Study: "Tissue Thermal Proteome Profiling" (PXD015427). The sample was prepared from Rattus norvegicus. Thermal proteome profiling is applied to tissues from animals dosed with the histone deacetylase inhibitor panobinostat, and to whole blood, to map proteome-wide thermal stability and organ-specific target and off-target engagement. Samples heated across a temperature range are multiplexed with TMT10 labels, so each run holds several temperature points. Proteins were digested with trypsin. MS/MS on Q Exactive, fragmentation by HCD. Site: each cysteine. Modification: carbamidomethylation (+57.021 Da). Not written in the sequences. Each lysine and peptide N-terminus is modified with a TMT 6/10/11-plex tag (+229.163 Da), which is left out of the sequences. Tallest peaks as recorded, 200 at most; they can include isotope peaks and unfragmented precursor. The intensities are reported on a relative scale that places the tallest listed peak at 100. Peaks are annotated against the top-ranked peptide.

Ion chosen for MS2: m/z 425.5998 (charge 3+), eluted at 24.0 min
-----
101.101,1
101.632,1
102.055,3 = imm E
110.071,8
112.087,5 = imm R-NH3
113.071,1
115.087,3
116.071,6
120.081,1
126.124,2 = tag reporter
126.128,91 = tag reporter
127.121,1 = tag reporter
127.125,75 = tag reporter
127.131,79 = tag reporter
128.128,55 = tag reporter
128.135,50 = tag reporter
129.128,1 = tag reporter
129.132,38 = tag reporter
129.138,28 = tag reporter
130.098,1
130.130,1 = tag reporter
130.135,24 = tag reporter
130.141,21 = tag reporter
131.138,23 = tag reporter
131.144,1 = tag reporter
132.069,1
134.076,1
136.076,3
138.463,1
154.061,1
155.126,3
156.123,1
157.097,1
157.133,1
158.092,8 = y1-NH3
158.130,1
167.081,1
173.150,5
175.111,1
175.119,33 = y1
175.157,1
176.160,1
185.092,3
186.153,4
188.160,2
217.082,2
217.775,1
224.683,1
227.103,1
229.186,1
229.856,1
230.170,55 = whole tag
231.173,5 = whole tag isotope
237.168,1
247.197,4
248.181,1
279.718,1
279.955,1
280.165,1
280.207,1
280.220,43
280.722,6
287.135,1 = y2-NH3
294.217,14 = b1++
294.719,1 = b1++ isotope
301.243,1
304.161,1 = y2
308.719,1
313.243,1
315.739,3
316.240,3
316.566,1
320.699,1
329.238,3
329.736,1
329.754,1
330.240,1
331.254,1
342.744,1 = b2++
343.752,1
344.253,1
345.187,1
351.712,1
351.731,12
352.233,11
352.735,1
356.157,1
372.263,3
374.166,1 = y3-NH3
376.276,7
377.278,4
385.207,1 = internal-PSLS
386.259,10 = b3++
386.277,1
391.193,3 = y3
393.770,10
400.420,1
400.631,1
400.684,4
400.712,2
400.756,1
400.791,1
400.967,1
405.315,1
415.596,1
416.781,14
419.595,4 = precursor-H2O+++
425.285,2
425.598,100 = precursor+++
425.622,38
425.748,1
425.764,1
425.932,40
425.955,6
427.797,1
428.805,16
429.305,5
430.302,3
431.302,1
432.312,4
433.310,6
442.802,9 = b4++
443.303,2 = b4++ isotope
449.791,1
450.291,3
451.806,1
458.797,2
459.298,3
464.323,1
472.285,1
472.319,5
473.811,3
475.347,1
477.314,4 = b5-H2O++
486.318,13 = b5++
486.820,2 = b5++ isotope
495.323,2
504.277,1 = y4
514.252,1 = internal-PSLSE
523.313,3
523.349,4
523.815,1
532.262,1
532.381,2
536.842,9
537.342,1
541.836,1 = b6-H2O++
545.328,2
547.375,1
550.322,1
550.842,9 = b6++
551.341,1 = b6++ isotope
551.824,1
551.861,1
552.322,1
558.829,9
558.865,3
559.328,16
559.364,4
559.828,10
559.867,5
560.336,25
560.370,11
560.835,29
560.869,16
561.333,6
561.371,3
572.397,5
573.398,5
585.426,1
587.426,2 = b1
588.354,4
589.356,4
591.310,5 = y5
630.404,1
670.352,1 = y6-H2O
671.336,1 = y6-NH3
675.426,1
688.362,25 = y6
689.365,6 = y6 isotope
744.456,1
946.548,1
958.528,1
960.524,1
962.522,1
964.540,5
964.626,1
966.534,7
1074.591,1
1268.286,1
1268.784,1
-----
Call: KPSLSER
Assignment confidence: 0.99
Explained intensity: 59%
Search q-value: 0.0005
Protein's organism: Rattus norvegicus
Measured neutral mass: 1273.778 Da